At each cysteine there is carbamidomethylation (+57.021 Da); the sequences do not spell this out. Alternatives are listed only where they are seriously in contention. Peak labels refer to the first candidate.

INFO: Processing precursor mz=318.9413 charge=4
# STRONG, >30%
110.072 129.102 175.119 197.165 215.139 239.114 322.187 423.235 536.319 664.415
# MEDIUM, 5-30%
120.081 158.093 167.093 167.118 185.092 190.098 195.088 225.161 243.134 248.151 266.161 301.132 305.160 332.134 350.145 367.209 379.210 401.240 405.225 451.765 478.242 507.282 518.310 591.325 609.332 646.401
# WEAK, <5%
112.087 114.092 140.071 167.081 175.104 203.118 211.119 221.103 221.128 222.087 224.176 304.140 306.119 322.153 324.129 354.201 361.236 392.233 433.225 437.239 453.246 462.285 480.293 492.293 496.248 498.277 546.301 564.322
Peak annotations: 175.119: y1 +R | 322.187: y2 +F | 423.235: y3 +T | 536.319: y4 +L | 664.415: y5 +K | 401.240: y6++ +H | 451.765: y7++ +T | 609.332: b5 | 158.093: y1-NH3 | 305.160: y2-NH3 | 405.225: y3-H2O | 203.118: y3-H2O++ | 518.310: y4-H2O | 646.401: y5-H2O | 392.233: y6-H2O++ | 507.282: y8-H2O++ | 224.176: b2-H2O | 225.161: b2-NH3 | 354.201: b3-NH3 | 591.325: b5-H2O | 211.119: int. TH-CO | 215.139: int. LT | 221.103: int. TH-H2O | 239.114: int. TH | 243.134: int. IE | 266.161: int. HK | 367.209: int. THK | 480.293: int. THKL | 496.248: int. ETHK | 110.072: immonium H | 112.087: immonium R-NH3 | 120.081: immonium F
Candidate: KIETHKLTFR (0.99)
Modified residues: none
Molecular formula: C58H97N17O15
Monoisotopic mass: 1271.7350 Da
Precursor error: +0.9 ppm
Share of listed intensity explained: 73%
Order taken from the database: K1-E3

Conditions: organism=Homo sapiens. Protein cleavage by trypsin. Tandem mass spectra were obtained by HCD.